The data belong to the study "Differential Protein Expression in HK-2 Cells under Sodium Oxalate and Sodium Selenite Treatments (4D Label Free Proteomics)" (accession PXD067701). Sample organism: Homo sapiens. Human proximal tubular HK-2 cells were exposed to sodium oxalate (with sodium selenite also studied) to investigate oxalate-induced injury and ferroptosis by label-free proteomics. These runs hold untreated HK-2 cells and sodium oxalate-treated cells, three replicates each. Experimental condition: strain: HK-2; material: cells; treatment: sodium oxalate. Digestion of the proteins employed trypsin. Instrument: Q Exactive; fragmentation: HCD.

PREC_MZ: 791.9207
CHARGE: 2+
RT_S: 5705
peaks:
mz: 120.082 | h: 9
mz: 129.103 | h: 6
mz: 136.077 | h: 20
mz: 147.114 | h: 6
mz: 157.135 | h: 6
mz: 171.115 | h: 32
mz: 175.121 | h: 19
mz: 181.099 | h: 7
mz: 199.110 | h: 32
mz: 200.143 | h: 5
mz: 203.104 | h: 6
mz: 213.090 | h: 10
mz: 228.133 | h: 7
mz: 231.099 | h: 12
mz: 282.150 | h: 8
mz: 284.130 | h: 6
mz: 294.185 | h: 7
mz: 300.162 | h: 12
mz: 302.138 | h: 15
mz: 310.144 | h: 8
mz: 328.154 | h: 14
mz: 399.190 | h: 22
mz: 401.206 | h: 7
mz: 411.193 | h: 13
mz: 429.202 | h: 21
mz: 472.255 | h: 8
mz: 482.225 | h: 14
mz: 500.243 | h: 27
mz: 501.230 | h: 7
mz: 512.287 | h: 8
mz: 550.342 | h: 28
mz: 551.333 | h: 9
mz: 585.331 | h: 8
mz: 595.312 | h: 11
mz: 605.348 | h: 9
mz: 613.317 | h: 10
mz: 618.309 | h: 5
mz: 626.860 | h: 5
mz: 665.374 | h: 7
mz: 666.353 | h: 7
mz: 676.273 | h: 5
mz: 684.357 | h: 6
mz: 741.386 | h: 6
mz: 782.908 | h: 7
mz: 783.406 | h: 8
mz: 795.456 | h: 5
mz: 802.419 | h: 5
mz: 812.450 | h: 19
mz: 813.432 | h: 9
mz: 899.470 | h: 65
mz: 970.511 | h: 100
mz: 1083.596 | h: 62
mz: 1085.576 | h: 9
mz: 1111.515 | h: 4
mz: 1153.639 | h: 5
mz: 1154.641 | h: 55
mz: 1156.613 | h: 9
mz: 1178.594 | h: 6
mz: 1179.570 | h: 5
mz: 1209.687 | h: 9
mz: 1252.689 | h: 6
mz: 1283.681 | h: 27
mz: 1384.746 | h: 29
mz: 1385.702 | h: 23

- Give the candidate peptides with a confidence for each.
  TPTEALASFDYIVR, confident

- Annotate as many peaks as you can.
  120.082 imm F, 136.077 imm Y, 171.115 a2, 175.121 y1, 181.099 b2-H2O, 199.110 b2, 203.104 int. TE-CO, 213.090 int. TE-H2O, 231.099 int. TE, 282.150 b3-H2O, 284.130 int. TEA-H2O, 300.162 b3, 302.138 int. TEA, 310.144 int. PTE-H2O, 328.154 int. PTE, 399.190 int. PTEA, 401.206 a4, 411.193 b4-H2O, 429.202 b4, 482.225 b5-H2O, 500.243 b5, 550.342 y4, 585.331 a6, 595.312 b6-H2O, 613.317 b6, 665.374 y5, 666.353 b7-H2O, 684.357 b7, 741.386 y13^2, 782.908 parent-H2O^2, 783.406 parent-NH3^2, 812.450 y6, 899.470 y7, 970.511 y8, 1083.596 y9, 1154.641 y10, 1283.681 y11, 1384.746 y12

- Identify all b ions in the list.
  b2, b3, b4, b5, b6 and b7.

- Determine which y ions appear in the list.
  y1, y4, y5, y6, y7, y8, y9, y10, y11, y12 and y13.

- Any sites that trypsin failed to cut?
  None.

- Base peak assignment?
  m/z 970.511: y8, the last 8 residues (ASFDYIVR), charge 1+.